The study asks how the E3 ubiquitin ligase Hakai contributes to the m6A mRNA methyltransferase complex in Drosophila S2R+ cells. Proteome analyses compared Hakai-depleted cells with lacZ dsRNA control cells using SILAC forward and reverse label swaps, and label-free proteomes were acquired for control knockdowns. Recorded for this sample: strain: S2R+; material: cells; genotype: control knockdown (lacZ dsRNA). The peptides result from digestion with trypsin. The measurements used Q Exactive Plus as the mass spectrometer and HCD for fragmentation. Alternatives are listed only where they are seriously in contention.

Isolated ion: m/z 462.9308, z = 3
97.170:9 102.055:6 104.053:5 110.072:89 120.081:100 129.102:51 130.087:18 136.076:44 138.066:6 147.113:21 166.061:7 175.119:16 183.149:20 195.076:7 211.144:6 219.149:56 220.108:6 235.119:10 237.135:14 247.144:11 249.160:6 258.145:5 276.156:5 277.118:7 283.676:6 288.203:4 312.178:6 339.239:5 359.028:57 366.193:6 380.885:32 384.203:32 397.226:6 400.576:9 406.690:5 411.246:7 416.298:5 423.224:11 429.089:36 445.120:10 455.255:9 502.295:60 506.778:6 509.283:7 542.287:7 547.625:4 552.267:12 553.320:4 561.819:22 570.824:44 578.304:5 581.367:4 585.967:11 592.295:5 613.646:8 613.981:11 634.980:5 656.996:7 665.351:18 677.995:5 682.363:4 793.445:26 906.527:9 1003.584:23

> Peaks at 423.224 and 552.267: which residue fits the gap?
gap=129.043; residue=glutamate (E); residue mass=129.043

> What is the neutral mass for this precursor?
Neutral mass = 3 × (m/z − 1.00728) = 1385.771 Da.

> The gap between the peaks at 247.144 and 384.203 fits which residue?
Observed difference: 137.059. Matching residue: histidine (H). Residue mass: 137.059.

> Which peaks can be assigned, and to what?
147.113 is y1; 276.156 is y2; 423.224 is y3; 552.267 is y4; 665.351 is y5; 793.445 is y6; 397.226 is y6 2+; 906.527 is y7; 1003.584 is y8; 502.295 is y8 2+; 570.824 is y9 2+; 380.885 is y9 3+; 247.144 is b2; 384.203 is b3; 129.102 is y1-H2O; 130.087 is y1-NH3; 258.145 is y2-H2O; 561.819 is y9-H2O 2+; 366.193 is b3-H2O; 219.149 is a2; 183.149 is int. PI-CO; 211.144 is int. PI; 235.119 is int. HP; 237.135 is int. VH; 277.118 is int. EF; 339.239 is int. PIK; 581.367 is int. PIKLE; 102.055 is E immonium; 110.072 is H immonium; 120.081 is F immonium

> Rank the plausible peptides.
- FVHPIKLEFEK, 99%